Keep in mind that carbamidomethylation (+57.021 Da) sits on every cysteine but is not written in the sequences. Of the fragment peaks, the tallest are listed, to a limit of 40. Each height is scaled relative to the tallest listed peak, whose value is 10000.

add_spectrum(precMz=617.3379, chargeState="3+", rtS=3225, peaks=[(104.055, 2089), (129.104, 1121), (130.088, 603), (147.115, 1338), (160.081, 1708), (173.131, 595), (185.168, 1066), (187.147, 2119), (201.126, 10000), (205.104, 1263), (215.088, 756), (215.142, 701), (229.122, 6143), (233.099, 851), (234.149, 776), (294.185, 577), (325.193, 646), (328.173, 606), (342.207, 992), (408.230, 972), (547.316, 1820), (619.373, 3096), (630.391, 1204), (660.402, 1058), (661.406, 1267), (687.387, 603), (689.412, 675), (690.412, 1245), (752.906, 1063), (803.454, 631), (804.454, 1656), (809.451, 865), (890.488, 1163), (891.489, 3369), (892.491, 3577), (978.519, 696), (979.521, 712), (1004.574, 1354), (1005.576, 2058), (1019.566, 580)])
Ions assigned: 104.055 Imm-M, 129.104 y(1)-H2O, 130.088 y(1)-NH3, 147.115 y(1), 205.104 a(2), 215.088 b(2)-H2O, 233.099 b(2), 234.149 y(2), 328.173 b(3)-H2O, 630.391 y(6), 687.387 y(12)++, 752.906 y(13)++, 809.451 y(14)++
Best hit: MTLMDQLQMKPLSVSK (0.90)
Chemical formula: C79H140N20O24S3
Error: +22.0 ppm
Intensity explained: 21%
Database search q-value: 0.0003
Precursor neutral mass: 1848.992 Da

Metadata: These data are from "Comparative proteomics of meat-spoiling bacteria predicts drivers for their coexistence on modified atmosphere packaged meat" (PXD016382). Sample conditions: material: bacterial cells; medium: meat simulation medium; time: exponential growth phase. Protease: trypsin. The peptide ions were fragmented by HCD; the mass spectrometer was Q Exactive HF-X.